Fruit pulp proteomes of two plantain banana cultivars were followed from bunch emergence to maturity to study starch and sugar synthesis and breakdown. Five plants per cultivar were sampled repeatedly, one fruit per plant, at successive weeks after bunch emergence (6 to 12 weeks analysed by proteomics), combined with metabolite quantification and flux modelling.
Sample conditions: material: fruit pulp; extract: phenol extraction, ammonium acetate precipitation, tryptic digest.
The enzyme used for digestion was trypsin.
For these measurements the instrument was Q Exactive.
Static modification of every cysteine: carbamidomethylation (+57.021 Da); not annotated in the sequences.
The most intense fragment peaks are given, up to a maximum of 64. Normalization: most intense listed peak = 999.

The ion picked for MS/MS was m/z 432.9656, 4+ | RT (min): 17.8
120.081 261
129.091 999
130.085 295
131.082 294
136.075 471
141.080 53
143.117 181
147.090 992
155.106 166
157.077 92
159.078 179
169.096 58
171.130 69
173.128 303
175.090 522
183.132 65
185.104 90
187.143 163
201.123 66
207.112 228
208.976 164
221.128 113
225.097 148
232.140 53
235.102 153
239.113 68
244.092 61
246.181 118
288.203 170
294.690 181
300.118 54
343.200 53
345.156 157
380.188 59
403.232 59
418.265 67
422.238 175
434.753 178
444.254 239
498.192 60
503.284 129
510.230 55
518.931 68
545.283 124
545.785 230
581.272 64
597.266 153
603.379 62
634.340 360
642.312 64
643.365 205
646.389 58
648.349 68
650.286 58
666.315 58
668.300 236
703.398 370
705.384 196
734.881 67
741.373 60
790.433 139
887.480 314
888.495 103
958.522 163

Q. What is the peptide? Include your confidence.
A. SSSGDTHVAPSDDKVVK
Estimated probability: 0.99

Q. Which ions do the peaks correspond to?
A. 246.181 y2; 173.128 y3^2; 294.690 y5^2; 703.398 y6; 790.433 y7; 887.480 y8; 958.522 y9; 648.349 y12^2; 518.931 y15^3; 130.085 y1-NH3; 343.200 y6-H2O^2; 244.092 b3-H2O

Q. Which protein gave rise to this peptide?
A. dihydrolipoyllysine-residue succinyltransferase (GSMUA_198930.1, A0A804IDY2, Musa acuminata), residues 148 to 164; the same sequence is also encoded elsewhere (other genes: 3).

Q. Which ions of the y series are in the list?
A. y2, y3, y5, y6, y7, y8, y9, y12 and y15.

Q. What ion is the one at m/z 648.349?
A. m/z 648.349 is due to y12^2, that is, the last 12 residues (THVAPSDDKVVK), charge 2+.